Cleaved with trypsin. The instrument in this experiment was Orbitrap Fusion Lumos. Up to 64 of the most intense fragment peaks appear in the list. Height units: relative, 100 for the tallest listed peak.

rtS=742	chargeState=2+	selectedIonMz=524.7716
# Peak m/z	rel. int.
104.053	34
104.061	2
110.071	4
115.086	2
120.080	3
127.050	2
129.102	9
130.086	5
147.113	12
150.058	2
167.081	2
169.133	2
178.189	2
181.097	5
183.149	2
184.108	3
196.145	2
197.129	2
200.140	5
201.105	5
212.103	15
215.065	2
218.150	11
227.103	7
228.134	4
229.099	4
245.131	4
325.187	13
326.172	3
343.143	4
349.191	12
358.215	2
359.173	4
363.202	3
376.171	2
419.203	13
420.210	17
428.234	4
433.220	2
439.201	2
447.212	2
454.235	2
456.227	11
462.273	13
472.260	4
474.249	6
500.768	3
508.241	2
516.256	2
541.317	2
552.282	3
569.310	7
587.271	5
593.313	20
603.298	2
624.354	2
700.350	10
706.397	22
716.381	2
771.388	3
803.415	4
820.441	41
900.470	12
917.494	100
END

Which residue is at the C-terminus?
K (lysine).

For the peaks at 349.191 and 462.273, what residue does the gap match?
The spacing comes out at 113.082. That corresponds to leucine or isoleucine (L/I), residue mass 113.084.

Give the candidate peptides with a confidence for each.
  MPNLMLMAK, confident, 99%

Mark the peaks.
  147.11 y1
  218.15 y2
  349.19 y3
  462.27 y4
  593.31 y5
  706.40 y6
  820.44 y7
  917.49 y8
  229.10 b2
  343.14 b3
  456.23 b4
  587.27 b5
  700.35 b6
  129.10 y1-H2O
  130.09 y1-NH3
  200.14 y2-H2O
  803.42 y7-NH3
  900.47 y8-NH3
  439.20 b4-NH3
  201.11 a2
  428.23 a4
  516.26 precursor-NH3++
  184.11 PN-CO internal
  212.10 PN internal
  228.13 NL internal
  245.13 LM internal
  325.19 PNL internal
  358.22 LML internal
  359.17 NLM internal
  376.17 MLM internal
  447.21 MLMA internal
  472.26 NLML internal
  569.31 PNLML internal
  104.05 immonium M

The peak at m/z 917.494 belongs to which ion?
m/z 917.494 is identified as y8, representing the last 8 residues (PNLMLMAK), charge 1+.

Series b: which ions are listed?
b2, b3, b4, b5 and b6.

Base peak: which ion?
Peak m/z 917.494 -> y8: the last 8 residues (PNLMLMAK), charge 1+.

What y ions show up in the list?
y1, y2, y3, y4, y5, y6, y7 and y8.